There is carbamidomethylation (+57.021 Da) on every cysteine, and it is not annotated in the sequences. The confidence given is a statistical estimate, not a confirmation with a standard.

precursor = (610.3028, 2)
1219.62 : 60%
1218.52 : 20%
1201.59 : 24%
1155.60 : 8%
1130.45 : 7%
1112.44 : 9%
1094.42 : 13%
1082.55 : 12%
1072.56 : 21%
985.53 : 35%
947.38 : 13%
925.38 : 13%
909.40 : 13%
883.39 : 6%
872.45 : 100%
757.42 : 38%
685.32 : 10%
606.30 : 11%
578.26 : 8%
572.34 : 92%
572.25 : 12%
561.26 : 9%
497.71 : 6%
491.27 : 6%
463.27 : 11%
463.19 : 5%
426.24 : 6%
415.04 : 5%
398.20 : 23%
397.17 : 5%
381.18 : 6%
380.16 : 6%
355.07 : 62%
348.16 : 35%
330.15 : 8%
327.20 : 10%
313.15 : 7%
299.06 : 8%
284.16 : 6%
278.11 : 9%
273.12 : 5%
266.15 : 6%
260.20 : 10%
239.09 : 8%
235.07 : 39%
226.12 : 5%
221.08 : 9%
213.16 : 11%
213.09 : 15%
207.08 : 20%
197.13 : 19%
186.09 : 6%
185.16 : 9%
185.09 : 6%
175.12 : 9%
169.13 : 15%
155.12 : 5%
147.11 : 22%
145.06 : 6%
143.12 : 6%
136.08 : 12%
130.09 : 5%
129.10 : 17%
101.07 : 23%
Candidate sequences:
1. M[+15.9949]SIDGQPSQIK, 99%
Chemical formula: C50H86N14O19S; Monoisotopic mass: 1218.5914 Da; Precursor error: -0.3 ppm; Order not fixed by the main ion series: G5-Q6, P7-Q9
Annotated peaks:
147.11	y1
260.20	y2
572.34	y5
757.42	y7
872.45	y8
985.53	y9
1072.56	y10
235.07	b2
348.16	b3
463.19	b4
129.10	y1-H2O
130.09	y1-NH3
284.16	b3-CH4SO
330.15	b3-H2O
207.08	a2
185.09	int. PS
186.09	int. GQ
226.12	int. QP
313.15	int. QPS
426.24	int. PSQI
101.07	imm Q

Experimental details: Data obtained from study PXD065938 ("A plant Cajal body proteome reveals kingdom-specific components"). In terms of species, the sample is from Nicotiana benthamiana. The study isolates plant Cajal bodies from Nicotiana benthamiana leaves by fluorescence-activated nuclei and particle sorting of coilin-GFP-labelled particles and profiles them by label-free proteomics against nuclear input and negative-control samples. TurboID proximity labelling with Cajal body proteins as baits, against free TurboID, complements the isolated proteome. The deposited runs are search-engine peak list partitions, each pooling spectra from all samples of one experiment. Proteins were cut into peptides with trypsin. Fragment m/z values are singly charged equivalents where a charge could be assigned, and as recorded otherwise.